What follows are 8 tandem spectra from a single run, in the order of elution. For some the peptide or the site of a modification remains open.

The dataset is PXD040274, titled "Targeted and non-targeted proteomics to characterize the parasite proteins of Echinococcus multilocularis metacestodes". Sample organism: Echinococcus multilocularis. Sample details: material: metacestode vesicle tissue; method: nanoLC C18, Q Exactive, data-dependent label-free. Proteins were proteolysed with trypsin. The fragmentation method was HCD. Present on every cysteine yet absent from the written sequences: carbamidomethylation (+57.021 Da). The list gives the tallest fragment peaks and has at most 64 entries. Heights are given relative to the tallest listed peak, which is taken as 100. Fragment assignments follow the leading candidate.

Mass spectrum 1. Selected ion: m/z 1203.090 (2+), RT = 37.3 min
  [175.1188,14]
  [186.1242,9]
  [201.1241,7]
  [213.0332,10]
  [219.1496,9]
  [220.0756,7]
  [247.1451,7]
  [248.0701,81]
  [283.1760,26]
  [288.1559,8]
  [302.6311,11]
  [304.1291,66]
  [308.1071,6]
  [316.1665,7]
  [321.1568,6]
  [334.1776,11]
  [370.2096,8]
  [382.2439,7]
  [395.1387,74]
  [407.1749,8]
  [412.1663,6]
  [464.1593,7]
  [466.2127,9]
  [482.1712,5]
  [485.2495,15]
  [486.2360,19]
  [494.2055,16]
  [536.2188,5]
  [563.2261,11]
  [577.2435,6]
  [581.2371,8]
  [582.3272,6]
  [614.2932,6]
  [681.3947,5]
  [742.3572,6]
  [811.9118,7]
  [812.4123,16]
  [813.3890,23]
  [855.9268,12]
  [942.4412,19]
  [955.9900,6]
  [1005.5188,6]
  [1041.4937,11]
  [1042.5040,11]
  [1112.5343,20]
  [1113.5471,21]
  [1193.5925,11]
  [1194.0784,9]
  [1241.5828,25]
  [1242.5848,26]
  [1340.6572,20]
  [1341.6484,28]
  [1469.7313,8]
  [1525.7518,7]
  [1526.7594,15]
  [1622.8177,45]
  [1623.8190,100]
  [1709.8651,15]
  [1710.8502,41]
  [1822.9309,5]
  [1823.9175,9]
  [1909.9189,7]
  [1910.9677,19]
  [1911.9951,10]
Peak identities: 175.12 -> y1 +R, 485.25 -> y3 +FY, 614.29 -> y4 +E, 742.36 -> y5 +Q, 813.39 -> y6 +A, 942.44 -> y7 +E, 1041.49 -> y8 +V, 1112.53 -> y9 +A, 1241.58 -> y10 +E, 1340.66 -> y11 +V, 1525.75 -> y13 +GK, 1622.82 -> y14 +P, 811.91 -> y14^2+, 1709.87 -> y15 +S, 1822.93 -> y16 +L, 248.07 -> b2 +SC, 395.14 -> b3 +F, 494.21 -> b4 +V, 581.24 -> b5 +S, 321.16 -> y2-NH3, 563.23 -> b5-H2O, 220.08 -> a2, 466.21 -> a4, 186.12 -> int GK, 201.12 -> int SL, 219.15 -> int FV-CO, 247.15 -> int FV, 283.18 -> int PGK, 288.16 -> int SLS, 308.11 -> int CF, 316.17 -> int FVS-H2O, 334.18 -> int FVS, 370.21 -> int SPGK, 382.24 -> int PGKV, 407.17 -> int CFV, 582.33 -> int PGKVEA, 812.41 -> y14^2+ iso1, 1042.50 -> y8 iso1, 1113.55 -> y9 iso1, 1242.58 -> y10 iso1, 1526.76 -> y13 iso1, 1623.82 -> y14 iso1
Best candidate: SCFVSLSPGKVEAVEAQEFYR at M+2
Reliability: almost certain

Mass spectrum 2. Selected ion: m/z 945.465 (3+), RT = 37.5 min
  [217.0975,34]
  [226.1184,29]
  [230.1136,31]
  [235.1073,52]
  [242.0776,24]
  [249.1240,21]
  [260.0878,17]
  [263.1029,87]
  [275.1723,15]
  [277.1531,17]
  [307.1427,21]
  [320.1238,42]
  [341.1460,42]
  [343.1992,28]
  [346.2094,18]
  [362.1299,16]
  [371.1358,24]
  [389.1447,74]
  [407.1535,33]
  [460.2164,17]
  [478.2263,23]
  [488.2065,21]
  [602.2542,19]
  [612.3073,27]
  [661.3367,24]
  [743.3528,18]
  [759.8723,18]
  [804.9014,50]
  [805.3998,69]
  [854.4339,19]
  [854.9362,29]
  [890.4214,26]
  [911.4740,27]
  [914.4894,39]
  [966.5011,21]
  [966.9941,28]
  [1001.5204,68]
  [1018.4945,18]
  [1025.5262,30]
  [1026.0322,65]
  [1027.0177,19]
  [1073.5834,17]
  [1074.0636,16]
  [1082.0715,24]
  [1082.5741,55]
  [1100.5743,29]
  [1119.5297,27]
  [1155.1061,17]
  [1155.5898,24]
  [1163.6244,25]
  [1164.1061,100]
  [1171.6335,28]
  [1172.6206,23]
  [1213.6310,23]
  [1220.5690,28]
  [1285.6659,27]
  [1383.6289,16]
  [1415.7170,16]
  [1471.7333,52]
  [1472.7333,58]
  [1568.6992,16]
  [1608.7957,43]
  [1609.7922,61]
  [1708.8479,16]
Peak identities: 275.17 -> y3 +GAK, 346.21 -> y4 +A, 612.31 -> y6 +HE, 743.35 -> y7 +M, 890.42 -> y8 +F, 1018.49 -> y9 +Q, 1119.53 -> y10 +T, 1220.57 -> y11 +T, 1383.63 -> y12 +Y, 1568.70 -> y14 +GQ, 661.34 -> b13^2+
Best candidate: GKTFIVQGYGNVGQYTTQFMHEAGAK at M+2
Reliability: highly likely

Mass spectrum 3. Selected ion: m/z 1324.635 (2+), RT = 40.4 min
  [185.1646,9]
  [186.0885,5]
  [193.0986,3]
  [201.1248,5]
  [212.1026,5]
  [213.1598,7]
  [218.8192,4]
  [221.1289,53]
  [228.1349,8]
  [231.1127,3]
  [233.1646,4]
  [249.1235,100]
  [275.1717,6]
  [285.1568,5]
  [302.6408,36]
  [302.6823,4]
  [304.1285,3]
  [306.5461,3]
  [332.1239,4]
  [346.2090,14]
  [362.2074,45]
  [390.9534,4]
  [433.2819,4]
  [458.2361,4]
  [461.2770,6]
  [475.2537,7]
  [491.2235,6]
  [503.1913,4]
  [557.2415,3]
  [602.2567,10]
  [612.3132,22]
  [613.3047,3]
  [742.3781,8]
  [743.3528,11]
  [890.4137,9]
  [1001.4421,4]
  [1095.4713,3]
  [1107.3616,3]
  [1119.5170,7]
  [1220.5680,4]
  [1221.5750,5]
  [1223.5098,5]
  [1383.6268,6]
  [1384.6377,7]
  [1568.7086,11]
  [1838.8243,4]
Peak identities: 275.17 -> y3 +GAK, 346.21 -> y4 +A, 475.25 -> y5 +E, 612.31 -> y6 +H, 743.35 -> y7 +M, 890.41 -> y8 +F, 1119.52 -> y10 +TQ, 1220.57 -> y11 +T, 1383.63 -> y12 +Y, 1568.71 -> y14 +GQ, 1838.82 -> y17 +GNV, 1001.44 -> y18^2+ +Y, 249.12 -> b2 +TF, 362.21 -> b3 +I, 461.28 -> b4 +V, 201.12 -> y2-NH3, 231.11 -> b2-H2O, 221.13 -> a2, 433.28 -> a4, 185.16 -> int IV-CO, 186.09 -> int QG, 213.16 -> int IV, 228.13 -> int VQ, 285.16 -> int VQG, 1221.58 -> y11 iso1, 1384.64 -> y12 iso1
Best candidate: TFIVQGYGNVGQYTTQFMHEAGAK at M+1
Reliability: almost certain

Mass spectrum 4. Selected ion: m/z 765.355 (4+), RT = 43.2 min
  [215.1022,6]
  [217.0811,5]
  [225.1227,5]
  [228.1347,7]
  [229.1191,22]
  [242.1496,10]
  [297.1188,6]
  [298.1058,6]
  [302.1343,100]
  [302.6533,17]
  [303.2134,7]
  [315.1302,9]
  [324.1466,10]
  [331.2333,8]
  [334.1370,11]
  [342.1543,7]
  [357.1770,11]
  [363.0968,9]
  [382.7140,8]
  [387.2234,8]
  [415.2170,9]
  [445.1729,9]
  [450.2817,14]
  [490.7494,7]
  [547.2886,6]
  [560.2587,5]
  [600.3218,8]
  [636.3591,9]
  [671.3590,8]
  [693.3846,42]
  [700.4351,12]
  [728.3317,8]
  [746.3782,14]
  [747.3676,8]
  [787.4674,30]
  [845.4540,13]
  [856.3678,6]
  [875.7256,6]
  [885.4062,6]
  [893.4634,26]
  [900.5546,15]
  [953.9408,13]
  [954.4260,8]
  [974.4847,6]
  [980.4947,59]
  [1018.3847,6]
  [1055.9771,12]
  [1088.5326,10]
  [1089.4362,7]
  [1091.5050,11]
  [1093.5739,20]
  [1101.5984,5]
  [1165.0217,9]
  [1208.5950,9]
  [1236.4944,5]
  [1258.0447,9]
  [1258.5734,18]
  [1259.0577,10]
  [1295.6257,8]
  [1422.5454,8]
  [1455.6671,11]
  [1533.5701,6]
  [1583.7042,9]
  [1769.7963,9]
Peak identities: 303.21 -> y2 +KR, 450.28 -> y3 +F, 636.36 -> y4 +W, 693.38 -> y5 +G, 382.71 -> y6^2+ +A, 893.46 -> y7 +E, 980.49 -> y8 +S, 490.75 -> y8^2+, 1093.57 -> y9 +L, 547.29 -> y9^2+, 1208.60 -> y10 +D, 1295.63 -> y11 +S, 1455.67 -> y12 +C, 728.33 -> y12^2+, 1583.70 -> y13 +Q, 1769.80 -> y14 +W, 885.41 -> y14^2+, 953.94 -> y15^2+ +H, 1055.98 -> y17^2+ +GF, 1091.51 -> y18^2+ +A, 1165.02 -> y19^2+ +F, 1258.04 -> y21^2+ +GE, 302.13 -> b3 +SVD, 415.22 -> b4 +L, 387.22 -> a4, 215.10 -> int VD, 217.08 -> int SE, 229.12 -> int DL, 242.15 -> int LQ, 297.12 -> int QGE-H2O, 315.13 -> int QGE, 324.15 -> int HW, 334.14 -> int GEF, 342.15 -> int GFH, 357.18 -> int DLQ, 363.10 -> int CSD
Best candidate: SVDLQGEFAGFHWQCSDLSEAGWFKR at M+1
Reliability: almost certain

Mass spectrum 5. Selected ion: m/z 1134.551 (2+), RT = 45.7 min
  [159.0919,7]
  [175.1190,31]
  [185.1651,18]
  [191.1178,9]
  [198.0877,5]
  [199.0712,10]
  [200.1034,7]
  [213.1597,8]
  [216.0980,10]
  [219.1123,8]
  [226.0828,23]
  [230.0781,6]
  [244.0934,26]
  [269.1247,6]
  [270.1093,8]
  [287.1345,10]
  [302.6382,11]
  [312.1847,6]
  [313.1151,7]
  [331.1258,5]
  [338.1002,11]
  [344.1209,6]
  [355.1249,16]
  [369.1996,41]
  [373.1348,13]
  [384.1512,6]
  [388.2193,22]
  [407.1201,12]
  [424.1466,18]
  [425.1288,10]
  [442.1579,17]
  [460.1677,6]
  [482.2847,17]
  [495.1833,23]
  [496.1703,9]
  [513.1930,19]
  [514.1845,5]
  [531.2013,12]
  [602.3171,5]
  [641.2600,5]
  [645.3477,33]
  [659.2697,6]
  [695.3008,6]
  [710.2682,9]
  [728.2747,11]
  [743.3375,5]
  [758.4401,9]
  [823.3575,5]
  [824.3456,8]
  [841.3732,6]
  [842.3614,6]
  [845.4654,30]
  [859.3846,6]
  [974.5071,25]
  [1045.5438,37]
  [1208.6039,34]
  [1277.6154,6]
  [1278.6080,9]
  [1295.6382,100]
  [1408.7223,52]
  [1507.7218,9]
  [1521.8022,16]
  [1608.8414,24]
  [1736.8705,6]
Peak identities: 175.12 -> y1 +R, 369.20 -> y3 +GH, 482.28 -> y4 +I, 645.35 -> y5 +Y, 758.44 -> y6 +I, 845.47 -> y7 +S, 974.51 -> y8 +E, 1045.54 -> y9 +A, 1208.60 -> y10 +Y, 1295.64 -> y11 +S, 1408.72 -> y12 +I, 1521.80 -> y13 +L, 1608.84 -> y14 +S, 244.09 -> b2 +EN, 373.13 -> b3 +E, 460.17 -> b4 +S, 531.20 -> b5 +A, 659.27 -> b6 +Q, 859.38 -> b8 +SL, 1277.62 -> y11-H2O, 1278.61 -> y11-NH3, 226.08 -> b2-H2O, 355.12 -> b3-H2O, 442.16 -> b4-H2O, 513.19 -> b5-H2O, 514.18 -> b5-NH3, 641.26 -> b6-H2O, 841.37 -> b8-H2O, 842.36 -> b8-NH3, 216.10 -> a2, 200.10 -> int AQ, 269.12 -> int SAQ-H2O, 287.13 -> int SAQ, 313.12 -> int NES-H2O, 331.13 -> int NES
Best candidate: ENESAQSLISYAESIYIGHR at M+1
Reliability: almost certain

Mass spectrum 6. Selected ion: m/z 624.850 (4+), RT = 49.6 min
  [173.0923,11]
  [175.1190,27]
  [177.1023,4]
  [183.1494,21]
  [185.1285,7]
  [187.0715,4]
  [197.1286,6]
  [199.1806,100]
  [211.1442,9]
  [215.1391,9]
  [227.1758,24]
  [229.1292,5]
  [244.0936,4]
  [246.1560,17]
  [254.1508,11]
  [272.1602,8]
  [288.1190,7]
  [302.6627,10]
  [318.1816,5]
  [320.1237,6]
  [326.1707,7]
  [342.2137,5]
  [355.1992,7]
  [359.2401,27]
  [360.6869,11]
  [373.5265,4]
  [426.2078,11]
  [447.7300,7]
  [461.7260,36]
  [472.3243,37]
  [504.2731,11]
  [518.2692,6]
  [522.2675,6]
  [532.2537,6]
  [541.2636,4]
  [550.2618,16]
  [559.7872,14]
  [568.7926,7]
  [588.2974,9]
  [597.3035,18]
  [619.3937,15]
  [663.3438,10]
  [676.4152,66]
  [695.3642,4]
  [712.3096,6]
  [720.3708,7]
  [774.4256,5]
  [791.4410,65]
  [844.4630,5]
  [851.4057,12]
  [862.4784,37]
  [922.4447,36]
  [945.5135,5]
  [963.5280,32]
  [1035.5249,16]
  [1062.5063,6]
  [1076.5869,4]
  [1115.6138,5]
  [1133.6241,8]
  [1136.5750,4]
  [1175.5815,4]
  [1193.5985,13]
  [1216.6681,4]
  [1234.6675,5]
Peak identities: 175.12 -> y1 +R, 246.16 -> y2 +A, 359.24 -> y3 +L, 472.32 -> y4 +L, 619.39 -> y5 +F, 676.42 -> y6 +G, 791.44 -> y7 +D, 862.48 -> y8 +A, 963.53 -> y9 +T, 1133.62 -> y11 +GL, 227.18 -> b2 +LI, 229.13 -> y2-NH3, 342.21 -> y3-NH3, 844.46 -> y8-H2O, 945.51 -> y9-H2O, 1115.61 -> y11-H2O, 1216.67 -> y12-H2O, 199.18 -> a2, 173.09 -> int TA, 183.15 -> int IP-CO, 185.13 -> int AI, 187.07 -> int AD, 197.13 -> int IT-H2O, 211.14 -> int IP, 215.14 -> int IT, 244.09 -> int ADG, 254.15 -> int ITG-H2O, 272.16 -> int ITG, 288.12 -> int TAD, 318.18 -> int GFL, 320.12 -> int DGF, 326.17 -> int PID, 550.26 -> int PIDSH, 663.34 -> int PIDSHI
Best candidate: LIPIDSHIGMAITGLTADGFLLAR at M+1
Reliability: almost certain

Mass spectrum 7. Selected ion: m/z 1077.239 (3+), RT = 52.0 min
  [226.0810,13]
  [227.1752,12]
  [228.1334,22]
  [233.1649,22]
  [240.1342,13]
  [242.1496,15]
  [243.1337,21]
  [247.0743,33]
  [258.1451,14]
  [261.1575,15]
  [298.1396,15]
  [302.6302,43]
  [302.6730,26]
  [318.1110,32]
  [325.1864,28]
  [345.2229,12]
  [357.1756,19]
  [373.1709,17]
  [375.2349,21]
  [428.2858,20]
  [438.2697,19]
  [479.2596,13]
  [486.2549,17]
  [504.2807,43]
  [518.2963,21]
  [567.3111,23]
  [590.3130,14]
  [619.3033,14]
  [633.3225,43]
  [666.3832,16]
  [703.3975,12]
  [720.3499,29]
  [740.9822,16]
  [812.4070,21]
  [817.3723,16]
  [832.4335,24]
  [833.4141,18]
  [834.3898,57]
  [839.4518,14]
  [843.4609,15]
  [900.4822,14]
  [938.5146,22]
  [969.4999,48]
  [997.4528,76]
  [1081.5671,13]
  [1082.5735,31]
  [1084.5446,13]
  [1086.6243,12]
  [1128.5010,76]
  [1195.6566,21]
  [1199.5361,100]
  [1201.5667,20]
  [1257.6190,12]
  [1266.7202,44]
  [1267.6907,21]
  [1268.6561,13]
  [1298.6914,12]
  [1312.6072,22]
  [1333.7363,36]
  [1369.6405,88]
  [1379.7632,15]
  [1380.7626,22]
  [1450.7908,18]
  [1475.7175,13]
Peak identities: 590.31 -> y5, 703.40 -> y6 +L, 832.43 -> y7 +E, 969.50 -> y8 +H, 1082.57 -> y9 +L, 1195.66 -> y10 +L, 1266.72 -> y11 +A, 1379.76 -> y12 +I, 1298.69 -> y24^2+, 261.16 -> b2 +FL, 518.30 -> b4 +KE, 633.32 -> b5 +D, 843.46 -> b7 +PL, 258.15 -> y2-H2O, 373.17 -> y3-NH3, 486.25 -> y4-NH3, 357.18 -> b6-NH3^2+, 233.16 -> a2, 1380.76 -> y12 iso1
Best candidate: FLKEDPLFSGMDN[Deamidated]VALAIALLHELSLNEK at M+1
Reliability: about even
Next best: FLKEDPLFSGMDNVALAIALLHELSLNEK at M+2 (less likely)
The 1 Da shift has two readings: isotope or deamidation.

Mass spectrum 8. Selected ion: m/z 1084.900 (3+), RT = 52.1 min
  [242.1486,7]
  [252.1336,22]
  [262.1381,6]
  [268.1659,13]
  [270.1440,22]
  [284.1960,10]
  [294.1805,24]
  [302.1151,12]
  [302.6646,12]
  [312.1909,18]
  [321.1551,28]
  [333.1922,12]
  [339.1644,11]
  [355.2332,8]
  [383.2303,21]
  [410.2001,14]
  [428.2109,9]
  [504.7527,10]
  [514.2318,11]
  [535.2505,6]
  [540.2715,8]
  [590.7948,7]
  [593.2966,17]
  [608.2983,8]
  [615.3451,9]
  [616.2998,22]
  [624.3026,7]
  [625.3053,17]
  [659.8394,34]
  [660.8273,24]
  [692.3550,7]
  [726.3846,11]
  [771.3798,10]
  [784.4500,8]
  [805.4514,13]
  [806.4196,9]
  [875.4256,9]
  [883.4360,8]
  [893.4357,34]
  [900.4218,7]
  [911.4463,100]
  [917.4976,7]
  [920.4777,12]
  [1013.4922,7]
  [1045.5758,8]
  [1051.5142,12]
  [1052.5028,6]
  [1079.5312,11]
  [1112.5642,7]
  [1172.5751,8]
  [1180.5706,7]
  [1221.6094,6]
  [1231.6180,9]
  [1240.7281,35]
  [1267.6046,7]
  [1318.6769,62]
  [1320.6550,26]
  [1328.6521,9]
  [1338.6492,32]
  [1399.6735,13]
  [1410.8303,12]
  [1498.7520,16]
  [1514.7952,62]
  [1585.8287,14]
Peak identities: 262.14 -> y2 +DK, 593.30 -> y5 +SML, 692.36 -> y6 +V, 805.45 -> y7 +L, 920.48 -> y8 +D, 1051.51 -> y9 +M, 1221.61 -> y11 +GL, 1318.68 -> y12 +P, 659.84 -> y12^2+, 1514.80 -> y14 +PV, 1585.83 -> y15 +A, 339.16 -> b4, 624.30 -> b7 +PST, 911.45 -> b10 +SSI, 1079.53 -> b12 +PA, 1180.57 -> b13 +T, 1267.60 -> b14 +S, 1338.65 -> b15 +A, 321.16 -> b4-H2O, 893.44 -> b10-H2O, 1320.66 -> b15-H2O, 252.13 -> int PGP, 268.17 -> int APV, 270.14 -> int PAT, 294.18 -> int PVP, 383.23 -> int IPAT, 428.21 -> int PATSA, 514.23 -> int PGLMD, 625.31 -> b7 iso1
Best candidate: SPGPPSTSSIPATSAP[Oxidation]TIAPVPGLMDLVSMLDK at M+2
Reliability: highly likely